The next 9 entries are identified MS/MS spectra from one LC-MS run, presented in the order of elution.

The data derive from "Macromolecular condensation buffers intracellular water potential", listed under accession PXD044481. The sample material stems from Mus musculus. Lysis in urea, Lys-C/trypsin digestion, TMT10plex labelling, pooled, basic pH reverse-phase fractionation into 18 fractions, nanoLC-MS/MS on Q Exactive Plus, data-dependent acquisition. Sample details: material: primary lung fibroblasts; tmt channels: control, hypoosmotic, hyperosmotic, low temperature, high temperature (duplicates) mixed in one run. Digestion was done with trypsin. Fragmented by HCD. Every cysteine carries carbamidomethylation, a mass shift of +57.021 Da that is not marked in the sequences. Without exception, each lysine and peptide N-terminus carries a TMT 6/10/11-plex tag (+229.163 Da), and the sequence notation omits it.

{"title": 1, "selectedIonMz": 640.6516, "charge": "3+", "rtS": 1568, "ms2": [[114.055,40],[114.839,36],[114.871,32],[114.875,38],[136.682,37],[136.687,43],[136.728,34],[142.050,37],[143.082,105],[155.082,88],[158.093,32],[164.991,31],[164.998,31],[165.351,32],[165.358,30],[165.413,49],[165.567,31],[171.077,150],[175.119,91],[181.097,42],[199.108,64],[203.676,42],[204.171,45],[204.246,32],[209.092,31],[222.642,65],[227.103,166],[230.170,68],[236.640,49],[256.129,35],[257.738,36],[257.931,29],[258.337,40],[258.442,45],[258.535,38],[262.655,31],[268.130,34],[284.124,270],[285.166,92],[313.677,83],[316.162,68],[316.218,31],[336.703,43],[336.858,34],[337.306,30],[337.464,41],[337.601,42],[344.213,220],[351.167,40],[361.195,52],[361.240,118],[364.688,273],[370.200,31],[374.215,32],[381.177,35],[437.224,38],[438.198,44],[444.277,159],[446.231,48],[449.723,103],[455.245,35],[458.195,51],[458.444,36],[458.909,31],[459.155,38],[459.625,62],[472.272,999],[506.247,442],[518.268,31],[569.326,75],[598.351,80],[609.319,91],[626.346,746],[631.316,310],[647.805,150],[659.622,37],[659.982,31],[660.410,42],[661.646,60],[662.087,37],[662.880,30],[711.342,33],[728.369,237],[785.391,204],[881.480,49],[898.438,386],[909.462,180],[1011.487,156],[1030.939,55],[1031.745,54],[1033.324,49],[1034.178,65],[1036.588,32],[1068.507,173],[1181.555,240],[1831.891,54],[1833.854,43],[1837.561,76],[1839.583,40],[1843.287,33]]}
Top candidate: NQPGP[+15.9949]P[+15.9949]GP[+15.9949]P[+15.9949]GPP[+15.9949]GSAGAR, 90%
Ion assignments:
143.082,int. GP[+15.9949]-CO
155.082,int. PG
158.093,y1-NH3
171.077,int. GP[+15.9949]
175.119,y1
199.108,int. P[+15.9949]P[+15.9949]-CO
227.103,int. P[+15.9949]P[+15.9949]
230.170,intact tag
268.130,int. PGP[+15.9949]
284.124,int. GP[+15.9949]P[+15.9949]
285.166,y3-H2O
316.162,y7^2
316.218,a1
344.213,b1
364.688,y8^2
374.215,y4
381.177,int. PGP[+15.9949]P[+15.9949]
438.198,int. PGP[+15.9949]P[+15.9949]G
444.277,a2
449.723,y10^2
455.245,b2-NH3
472.272,b2
506.247,y11^2
518.268,y6
569.326,b3
598.351,a4
609.319,b4-NH3
626.346,b4
631.316,y7
647.805,y14^2
711.342,y8-NH3
728.369,y8
785.391,y9
898.438,y10
909.462,b7
1011.487,y11
1068.507,y12
1181.555,y13

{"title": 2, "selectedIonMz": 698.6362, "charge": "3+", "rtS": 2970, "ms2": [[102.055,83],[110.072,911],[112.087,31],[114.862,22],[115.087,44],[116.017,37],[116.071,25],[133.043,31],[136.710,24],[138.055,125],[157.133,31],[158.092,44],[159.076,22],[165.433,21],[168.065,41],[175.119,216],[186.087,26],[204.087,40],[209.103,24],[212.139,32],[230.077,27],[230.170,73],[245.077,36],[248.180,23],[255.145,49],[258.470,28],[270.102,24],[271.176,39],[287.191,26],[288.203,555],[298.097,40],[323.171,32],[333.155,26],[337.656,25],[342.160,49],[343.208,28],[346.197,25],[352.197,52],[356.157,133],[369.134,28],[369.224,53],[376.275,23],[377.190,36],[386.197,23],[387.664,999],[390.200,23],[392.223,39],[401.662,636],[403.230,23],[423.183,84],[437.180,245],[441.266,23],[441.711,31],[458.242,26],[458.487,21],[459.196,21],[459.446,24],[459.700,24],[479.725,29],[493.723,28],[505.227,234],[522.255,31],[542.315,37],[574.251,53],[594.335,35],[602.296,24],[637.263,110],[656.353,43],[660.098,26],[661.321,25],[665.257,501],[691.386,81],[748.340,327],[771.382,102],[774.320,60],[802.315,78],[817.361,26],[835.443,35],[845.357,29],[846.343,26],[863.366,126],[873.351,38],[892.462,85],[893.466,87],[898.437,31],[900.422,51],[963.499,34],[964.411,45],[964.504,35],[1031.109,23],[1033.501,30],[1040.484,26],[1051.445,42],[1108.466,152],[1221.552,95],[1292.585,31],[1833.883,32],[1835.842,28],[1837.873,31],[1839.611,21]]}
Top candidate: CDCHALGSTN[+0.9840]GQCDIR, 99%
Ion assignments:
110.072,Imm-H
112.087,Imm-R-NH3
133.043,Imm-C(cam)
158.092,y1-NH3
175.119,y1
186.087,int. GQ
209.103,int. HA
230.170,intact tag
270.102,int. CH-CO
271.176,y2-NH3
288.203,y2
298.097,int. CH
369.134,int. CHA
390.200,b1
401.662,b4^2
403.230,y3
423.183,y7-H2O^2
437.180,b5^2
493.723,b6^2
505.227,b2
637.263,a3
665.257,b3
748.340,y6
774.320,a4
802.315,b4
845.357,y7-H2O
846.343,b13^2
863.366,y7
873.351,b5
964.411,y8
1051.445,y9
1108.466,y10
1221.552,y11
1292.585,y12

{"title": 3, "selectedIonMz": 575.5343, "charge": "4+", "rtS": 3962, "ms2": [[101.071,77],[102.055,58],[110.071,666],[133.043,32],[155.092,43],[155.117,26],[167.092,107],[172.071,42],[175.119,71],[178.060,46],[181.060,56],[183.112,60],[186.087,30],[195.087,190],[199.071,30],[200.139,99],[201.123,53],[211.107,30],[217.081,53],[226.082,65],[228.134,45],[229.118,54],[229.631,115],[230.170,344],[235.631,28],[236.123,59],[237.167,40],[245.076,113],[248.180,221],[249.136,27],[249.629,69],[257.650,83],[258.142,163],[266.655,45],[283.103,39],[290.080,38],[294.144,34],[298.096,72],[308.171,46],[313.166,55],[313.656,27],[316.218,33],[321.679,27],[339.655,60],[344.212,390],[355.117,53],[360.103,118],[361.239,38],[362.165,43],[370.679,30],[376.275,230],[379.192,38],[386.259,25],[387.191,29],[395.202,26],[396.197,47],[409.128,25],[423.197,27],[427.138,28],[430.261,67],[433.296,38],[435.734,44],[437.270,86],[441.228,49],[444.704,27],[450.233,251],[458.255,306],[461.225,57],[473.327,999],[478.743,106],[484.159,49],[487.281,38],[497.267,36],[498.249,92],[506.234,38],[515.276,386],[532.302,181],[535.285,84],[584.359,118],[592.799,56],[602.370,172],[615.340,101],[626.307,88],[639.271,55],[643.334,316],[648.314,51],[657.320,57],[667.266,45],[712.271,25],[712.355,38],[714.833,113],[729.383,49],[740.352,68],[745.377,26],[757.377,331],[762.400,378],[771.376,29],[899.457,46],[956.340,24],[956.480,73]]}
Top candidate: NNGQNLDEDLGHCEPK as its M+1 isotope, 99%
Ion assignments:
101.071,Imm-Q
102.055,Imm-E
110.071,Imm-H
133.043,Imm-C(cam)
167.092,int. GH-CO
172.071,int. NG
186.087,int. GQ
195.087,int. GH
200.139,int. NL-CO
201.123,int. LD-CO
217.081,int. DE-CO
228.134,int. NL
229.118,int. LD
230.170,intact tag
237.167,y2^2
245.076,int. DE
290.080,int. CE
298.096,int. HC
308.171,int. LGH
316.218,a1
344.212,b1
355.117,int. GHC
360.103,int. DED
376.275,y1
409.128,int. HCE-H2O
423.197,int. DLGH
427.138,int. HCE
430.261,a2
441.228,b2-NH3
450.233,y5^2
458.255,b2
473.327,y2
478.743,y6^2
484.159,int. GHCE
487.281,a3
497.267,b3-H2O
498.249,b3-NH3
515.276,b3
535.285,y7^2
584.359,y3-H2O
592.799,y8^2
602.370,y3
615.340,a4
626.307,b4-NH3
643.334,b4
648.314,y9-H2O^2
657.320,y9^2
714.833,y10^2
729.383,a5
740.352,b5-NH3
745.377,y4-NH3
757.377,b5
762.400,y4
771.376,y11^2
899.457,y5
956.480,y6

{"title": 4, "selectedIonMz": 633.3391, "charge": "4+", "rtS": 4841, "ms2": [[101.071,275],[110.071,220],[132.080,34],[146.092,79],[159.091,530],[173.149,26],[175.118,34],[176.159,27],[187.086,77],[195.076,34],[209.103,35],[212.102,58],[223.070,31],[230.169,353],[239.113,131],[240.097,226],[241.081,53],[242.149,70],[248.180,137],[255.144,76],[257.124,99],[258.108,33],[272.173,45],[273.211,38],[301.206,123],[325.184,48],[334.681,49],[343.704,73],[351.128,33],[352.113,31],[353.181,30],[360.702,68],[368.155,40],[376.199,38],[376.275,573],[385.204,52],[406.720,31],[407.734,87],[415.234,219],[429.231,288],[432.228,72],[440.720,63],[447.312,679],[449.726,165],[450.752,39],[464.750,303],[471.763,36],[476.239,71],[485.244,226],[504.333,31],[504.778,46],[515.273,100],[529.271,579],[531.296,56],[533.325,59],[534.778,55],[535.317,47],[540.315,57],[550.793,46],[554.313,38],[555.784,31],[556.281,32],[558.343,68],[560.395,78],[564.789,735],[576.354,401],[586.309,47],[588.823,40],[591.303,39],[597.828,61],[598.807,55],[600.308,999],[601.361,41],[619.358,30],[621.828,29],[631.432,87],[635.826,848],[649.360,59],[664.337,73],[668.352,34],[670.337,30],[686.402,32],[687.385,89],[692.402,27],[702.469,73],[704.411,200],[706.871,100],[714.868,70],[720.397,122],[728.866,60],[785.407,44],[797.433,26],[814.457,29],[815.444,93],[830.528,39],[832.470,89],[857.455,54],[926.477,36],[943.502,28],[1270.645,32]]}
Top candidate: APHNAHAEAAAWLQQQEAK as its M+1 isotope, 99%
Ion assignments:
101.071,Imm-Q
110.071,Imm-H
159.091,Imm-W
209.103,int. AH
230.169,intact tag
240.097,int. QE-H2O
242.149,int. LQ
257.124,int. QQ
258.108,int. QE
273.211,a1
301.206,b1
325.184,b4^2
343.704,y4-H2O^2
353.181,b8^3
360.702,b5^2
376.275,y1
407.734,y5-H2O^2
429.231,b6^2
447.312,y2
464.750,b7^2
471.763,y6-H2O^2
529.271,b8^2
535.317,b3
555.784,b9-H2O^2
556.281,b9-NH3^2
558.343,y3-H2O
564.789,b9^2
576.354,y3
591.303,b10-H2O^2
600.308,b10^2
635.826,b11^2
649.360,b4
686.402,y4-H2O
687.385,y4-NH3
692.402,a5
704.411,y4
720.397,b5
728.866,b12^2
785.407,b13^2
814.457,y5-H2O
815.444,y5-NH3
832.470,y5
857.455,b6
943.502,y6-NH3
1270.645,b11

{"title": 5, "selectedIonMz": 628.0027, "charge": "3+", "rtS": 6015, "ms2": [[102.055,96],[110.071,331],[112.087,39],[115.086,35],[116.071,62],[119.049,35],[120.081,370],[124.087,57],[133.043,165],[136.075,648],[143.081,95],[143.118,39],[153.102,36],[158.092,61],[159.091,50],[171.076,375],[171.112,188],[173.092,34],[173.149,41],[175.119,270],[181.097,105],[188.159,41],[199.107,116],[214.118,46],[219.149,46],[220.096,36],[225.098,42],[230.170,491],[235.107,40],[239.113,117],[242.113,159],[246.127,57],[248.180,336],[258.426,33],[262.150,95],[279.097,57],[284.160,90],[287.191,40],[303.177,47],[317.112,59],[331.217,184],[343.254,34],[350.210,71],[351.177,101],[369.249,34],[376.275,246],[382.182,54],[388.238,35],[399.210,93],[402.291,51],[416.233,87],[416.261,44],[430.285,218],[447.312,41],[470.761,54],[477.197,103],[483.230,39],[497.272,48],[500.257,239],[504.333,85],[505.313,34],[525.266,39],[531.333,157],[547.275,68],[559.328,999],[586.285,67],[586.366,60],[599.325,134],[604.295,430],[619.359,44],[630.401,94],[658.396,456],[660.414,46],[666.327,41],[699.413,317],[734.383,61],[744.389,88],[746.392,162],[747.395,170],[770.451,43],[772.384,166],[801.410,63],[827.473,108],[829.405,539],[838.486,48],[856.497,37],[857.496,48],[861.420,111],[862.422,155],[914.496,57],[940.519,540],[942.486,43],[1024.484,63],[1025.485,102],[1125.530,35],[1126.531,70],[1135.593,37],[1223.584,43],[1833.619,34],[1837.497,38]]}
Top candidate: GEMGPAGIP[+15.9949]GAP[+15.9949]GLIGAR, 90%
Ion assignments:
102.055,Imm-E
112.087,Imm-R-NH3
158.092,y1-NH3
175.119,y1
230.170,intact tag
242.113,int. P[+15.9949]GA
284.160,int. GIP[+15.9949]
287.191,b1
303.177,y3
350.210,y7^2
388.238,a2
416.233,b2
416.261,y4
470.761,y10^2
525.266,int. P[+15.9949]GAP[+15.9949]GL
547.275,b3
586.285,b4-H2O
586.366,y6
604.295,b4
699.413,y7
744.389,a6
770.451,y8
772.384,b6
801.410,a7
827.473,y9
829.405,b7
914.496,a8
940.519,y10
942.486,b8

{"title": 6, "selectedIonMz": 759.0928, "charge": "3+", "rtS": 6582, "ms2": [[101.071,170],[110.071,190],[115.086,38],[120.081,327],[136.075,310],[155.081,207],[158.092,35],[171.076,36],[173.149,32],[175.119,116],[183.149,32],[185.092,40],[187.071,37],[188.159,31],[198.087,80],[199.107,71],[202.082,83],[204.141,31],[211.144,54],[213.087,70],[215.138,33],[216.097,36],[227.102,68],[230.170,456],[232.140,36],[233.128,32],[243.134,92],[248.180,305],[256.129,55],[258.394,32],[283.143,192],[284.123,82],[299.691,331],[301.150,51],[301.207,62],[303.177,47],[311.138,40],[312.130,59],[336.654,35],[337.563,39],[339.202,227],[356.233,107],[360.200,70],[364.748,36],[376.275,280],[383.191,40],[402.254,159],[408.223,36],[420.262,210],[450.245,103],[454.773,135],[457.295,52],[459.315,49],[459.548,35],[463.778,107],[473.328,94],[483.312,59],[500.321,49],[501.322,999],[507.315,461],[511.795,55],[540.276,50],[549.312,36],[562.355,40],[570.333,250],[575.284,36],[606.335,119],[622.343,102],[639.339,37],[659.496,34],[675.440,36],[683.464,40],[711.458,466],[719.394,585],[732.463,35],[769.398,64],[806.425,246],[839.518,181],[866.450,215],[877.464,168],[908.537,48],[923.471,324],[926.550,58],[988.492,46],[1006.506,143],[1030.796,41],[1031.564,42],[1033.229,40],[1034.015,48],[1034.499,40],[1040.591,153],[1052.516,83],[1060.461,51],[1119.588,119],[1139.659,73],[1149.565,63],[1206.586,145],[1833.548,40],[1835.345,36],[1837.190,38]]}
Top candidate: ATVPLQSNVIEASP[+15.9949]DMK as its M+1 isotope, 90%
Ion assignments:
101.071,Imm-Q
230.170,intact tag
301.150,int. SNV
301.207,b1
339.202,int. PLQ
376.275,y1
402.254,b2
473.328,a3
483.312,b3-H2O
501.322,b3
507.315,y2
540.276,int. PLQSN
622.343,y3
683.464,a5
711.458,b5
839.518,b6
908.537,b7-H2O
926.550,b7
1040.591,b8
1139.659,b9

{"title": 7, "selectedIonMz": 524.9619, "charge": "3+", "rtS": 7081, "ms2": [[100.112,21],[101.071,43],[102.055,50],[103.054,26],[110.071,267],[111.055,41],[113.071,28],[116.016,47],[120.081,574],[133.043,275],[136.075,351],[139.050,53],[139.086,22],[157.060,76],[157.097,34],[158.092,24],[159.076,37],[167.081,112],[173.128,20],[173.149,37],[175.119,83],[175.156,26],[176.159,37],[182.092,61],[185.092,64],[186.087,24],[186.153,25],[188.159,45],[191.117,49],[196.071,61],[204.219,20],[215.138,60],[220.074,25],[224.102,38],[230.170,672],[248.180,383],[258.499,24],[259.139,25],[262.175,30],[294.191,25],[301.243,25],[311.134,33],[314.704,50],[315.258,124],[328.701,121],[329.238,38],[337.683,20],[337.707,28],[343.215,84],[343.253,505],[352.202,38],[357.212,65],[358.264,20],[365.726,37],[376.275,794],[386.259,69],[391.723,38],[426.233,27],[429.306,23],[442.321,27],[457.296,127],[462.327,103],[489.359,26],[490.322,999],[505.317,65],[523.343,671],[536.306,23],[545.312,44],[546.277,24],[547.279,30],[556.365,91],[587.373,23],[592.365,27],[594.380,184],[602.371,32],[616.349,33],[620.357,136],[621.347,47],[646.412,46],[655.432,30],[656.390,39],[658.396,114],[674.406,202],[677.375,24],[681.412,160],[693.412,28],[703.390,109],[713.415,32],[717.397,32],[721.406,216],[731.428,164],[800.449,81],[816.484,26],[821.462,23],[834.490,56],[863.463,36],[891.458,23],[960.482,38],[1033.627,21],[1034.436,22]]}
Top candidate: LFPSGCSAFK as its M+1 isotope, 99%
Ion assignments:
120.081,Imm-F
133.043,Imm-C(cam)
157.097,int. PS-CO
159.076,int. SA
167.081,int. PS-H2O
185.092,int. PS
230.170,intact tag
262.175,y2^2
315.258,a1
343.253,b1
358.264,y1-H2O
376.275,y1
462.327,a2
490.322,b2
523.343,y2
587.373,b3
594.380,y3
646.412,a4
656.390,b4-H2O
674.406,b4
681.412,y4
713.415,b5-H2O
731.428,b5
863.463,a6
891.458,b6
960.482,b7-H2O

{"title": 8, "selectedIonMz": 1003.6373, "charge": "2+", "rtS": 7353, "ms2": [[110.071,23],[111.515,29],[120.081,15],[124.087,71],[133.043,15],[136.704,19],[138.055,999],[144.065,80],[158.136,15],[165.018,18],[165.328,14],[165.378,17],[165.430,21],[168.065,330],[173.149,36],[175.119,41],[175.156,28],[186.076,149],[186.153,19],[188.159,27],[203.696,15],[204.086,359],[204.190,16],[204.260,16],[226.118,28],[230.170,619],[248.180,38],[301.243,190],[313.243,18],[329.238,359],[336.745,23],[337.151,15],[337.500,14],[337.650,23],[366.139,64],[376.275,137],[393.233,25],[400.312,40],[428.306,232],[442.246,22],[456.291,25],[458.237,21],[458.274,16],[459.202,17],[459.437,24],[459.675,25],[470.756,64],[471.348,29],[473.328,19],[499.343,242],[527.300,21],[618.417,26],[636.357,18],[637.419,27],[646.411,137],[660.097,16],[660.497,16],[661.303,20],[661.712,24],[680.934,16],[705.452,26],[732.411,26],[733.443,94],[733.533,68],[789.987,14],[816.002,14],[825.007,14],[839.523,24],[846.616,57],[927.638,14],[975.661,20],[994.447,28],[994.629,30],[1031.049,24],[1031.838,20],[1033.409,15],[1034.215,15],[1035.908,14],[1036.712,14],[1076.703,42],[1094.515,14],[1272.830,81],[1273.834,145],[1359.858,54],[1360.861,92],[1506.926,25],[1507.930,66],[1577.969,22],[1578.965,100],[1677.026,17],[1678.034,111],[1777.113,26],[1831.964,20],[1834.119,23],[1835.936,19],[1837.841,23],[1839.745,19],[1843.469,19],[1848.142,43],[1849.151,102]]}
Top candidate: VVAFSPVTELKK as its M+1 isotope, 99%
Ion assignments:
120.081,Imm-F
230.170,intact tag
301.243,a1
329.238,b1
376.275,y1
400.312,a2
428.306,b2
471.348,a3
499.343,b3
618.417,a4
646.411,b4
705.452,a5
733.443,b5
733.533,y2
846.616,y3
975.661,y4
994.629,precursor-NH3^2
1076.703,y5
1272.830,y7
1273.834,y7 13C
1359.858,y8
1360.861,y8 13C
1506.926,y9
1507.930,y9 13C
1577.969,y10
1578.965,y10 13C
1677.026,y11
1678.034,y11 13C

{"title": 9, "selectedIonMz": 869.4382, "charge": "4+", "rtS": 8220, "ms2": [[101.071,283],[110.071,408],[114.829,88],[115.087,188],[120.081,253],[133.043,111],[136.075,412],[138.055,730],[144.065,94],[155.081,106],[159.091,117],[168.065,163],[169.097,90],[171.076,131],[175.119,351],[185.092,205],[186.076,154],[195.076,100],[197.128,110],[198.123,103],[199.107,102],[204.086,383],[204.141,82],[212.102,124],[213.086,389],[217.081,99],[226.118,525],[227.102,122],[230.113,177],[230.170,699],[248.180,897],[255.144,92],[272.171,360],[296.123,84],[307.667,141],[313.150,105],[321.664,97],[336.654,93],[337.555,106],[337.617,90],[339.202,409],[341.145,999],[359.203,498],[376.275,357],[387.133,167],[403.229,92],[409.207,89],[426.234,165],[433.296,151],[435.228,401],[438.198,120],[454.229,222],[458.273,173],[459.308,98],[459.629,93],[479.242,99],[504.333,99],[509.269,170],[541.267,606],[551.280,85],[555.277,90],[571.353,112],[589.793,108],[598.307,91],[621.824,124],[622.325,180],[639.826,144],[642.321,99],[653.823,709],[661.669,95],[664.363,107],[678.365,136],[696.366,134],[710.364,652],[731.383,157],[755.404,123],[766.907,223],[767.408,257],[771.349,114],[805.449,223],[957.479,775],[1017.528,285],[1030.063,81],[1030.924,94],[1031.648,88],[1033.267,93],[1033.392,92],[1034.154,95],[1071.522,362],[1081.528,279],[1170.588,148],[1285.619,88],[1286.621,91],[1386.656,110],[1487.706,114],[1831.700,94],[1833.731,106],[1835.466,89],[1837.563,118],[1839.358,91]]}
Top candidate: M[+15.9949]QHLNPDPQLIPDQITTDVNPECLVSPR as its M+2 isotope, 95% or M[+15.9949]QHLNPDPQLIPDQ[+0.9840]ITTDVNPECLVSPR as its M+1 isotope, 5%
The extra dalton could be deamidation or an isotope peak.
Ion assignments, assuming the first:
101.071,Imm-Q
110.071,Imm-H
133.043,Imm-C(cam)
175.119,y1
230.170,intact tag
255.144,y2-NH3
272.171,y2
313.150,b3-NH3^2
321.664,b3^2
339.202,int. PQL
341.145,int. DPQ
359.203,y3
387.133,int. PEC
435.228,b5^2
438.198,int. PDPQ
454.229,int. DPQL
458.273,y4
479.242,y8^2
541.267,b7^2
551.280,int. PDPQL
555.277,int. PDQIT
571.353,y5
589.793,b8^2
642.321,b3
653.823,b9^2
664.363,int. PDPQLI
710.364,b10^2
731.383,y6
755.404,b4
766.907,b11^2
767.408,b11^2 13C
805.449,b5-CH4SO
957.479,y8
1017.528,b7-CH4SO
1071.522,y9
1081.528,b7
1170.588,y10
1285.619,y11
1286.621,y11 13C
1386.656,y12
1487.706,y13